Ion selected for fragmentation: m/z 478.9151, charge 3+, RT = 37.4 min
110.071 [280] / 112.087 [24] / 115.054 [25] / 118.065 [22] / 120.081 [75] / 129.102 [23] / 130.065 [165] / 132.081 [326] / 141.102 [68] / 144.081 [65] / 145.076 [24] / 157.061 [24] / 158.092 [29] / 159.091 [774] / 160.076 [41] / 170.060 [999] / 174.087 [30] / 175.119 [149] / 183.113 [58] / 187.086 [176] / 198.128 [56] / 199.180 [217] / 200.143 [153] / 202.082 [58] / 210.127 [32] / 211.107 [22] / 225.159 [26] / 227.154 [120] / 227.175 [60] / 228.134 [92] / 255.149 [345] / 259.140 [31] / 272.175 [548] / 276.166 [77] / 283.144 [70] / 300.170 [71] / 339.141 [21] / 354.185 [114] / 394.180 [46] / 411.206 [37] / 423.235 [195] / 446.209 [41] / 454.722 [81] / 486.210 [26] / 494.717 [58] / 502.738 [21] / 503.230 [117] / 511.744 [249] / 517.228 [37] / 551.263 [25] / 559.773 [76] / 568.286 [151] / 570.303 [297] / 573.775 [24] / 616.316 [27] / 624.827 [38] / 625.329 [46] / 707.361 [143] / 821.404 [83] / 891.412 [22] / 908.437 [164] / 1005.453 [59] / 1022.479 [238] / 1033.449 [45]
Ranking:
- WIINSNHFFTR | 99%
Modifications: none | Formula: C68H95N19O16 | Calculated mass: 1433.7204 Da | Mass error: +2.1 ppm | Cleavages seen: 10 of 10 | Organism: Coprothermobacter proteolyticus | Observed mass: 1433.723 Da | Residues whose order the peaks leave open: none
Ions assigned: 175.119: y1 +R, 276.166: y2 +T, 423.235: y3 +F, 570.303: y4 +F, 707.361: y5 +H, 354.185: y5++, 821.404: y6 +N, 411.206: y6++, 908.437: y7 +S, 454.722: y7++, 1022.479: y8 +N, 511.744: y8++, 568.286: y9++ +I, 624.827: y10++ +I, 300.170: b2 +WI, 158.092: y1-NH3, 259.140: y2-NH3, 891.412: y7-NH3, 446.209: y7-NH3++, 1005.453: y8-NH3, 502.738: y8-H2O++, 503.230: y8-NH3++, 559.773: y9-NH3++, 616.316: y10-NH3++, 272.175: a2, 174.087: internal-NS-CO, 199.180: internal-II-CO, 202.082: internal-NS, 227.175: internal-II, 228.134: internal-IN, 339.141: internal-SNH, 486.210: internal-SNHF, 110.071: Imm-H, 112.087: Imm-R-NH3, 120.081: Imm-F, 159.091: Imm-W, 625.329: y10++ M+1

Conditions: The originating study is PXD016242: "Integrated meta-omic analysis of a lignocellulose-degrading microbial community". Conditions of this sample: organism: SEM1b microbial consortium (Ruminiclostridium thermocellum, Coprothermobacter proteolyticus, Methanothermobacter thermautotrophicus and others); material: cells from culture; medium: spruce cellulose medium; time: 23 h. For digestion, trypsin was used. These are HCD spectra acquired on Q Exactive.